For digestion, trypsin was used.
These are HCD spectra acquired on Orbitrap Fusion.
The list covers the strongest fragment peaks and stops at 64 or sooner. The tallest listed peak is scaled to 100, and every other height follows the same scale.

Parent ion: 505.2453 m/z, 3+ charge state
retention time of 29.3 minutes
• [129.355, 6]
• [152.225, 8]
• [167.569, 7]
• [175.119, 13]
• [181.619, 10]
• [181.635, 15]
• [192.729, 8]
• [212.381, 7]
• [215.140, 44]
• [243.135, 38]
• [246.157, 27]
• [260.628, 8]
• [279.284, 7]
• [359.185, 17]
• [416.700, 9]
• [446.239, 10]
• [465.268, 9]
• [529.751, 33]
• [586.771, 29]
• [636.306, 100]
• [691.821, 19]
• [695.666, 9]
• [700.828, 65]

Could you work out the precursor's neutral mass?
Neutral mass = 3 × (m/z − 1.00728) = 1512.714 Da.

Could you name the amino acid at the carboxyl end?
Arginine, i.e. R.

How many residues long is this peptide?
Number of residues: 13.

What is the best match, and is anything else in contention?
IEVNPEDRDAEAR (secure, 99%)

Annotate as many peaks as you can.
175.119 is y1+, 246.157 is y2+, 446.239 is y4+, 359.185 is y6++, 416.700 is y7++, 529.751 is y9++, 586.771 is y10++, 636.306 is y11++, 700.828 is y12++, 243.135 is b2+, 691.821 is y12-H2O++, 215.140 is a2+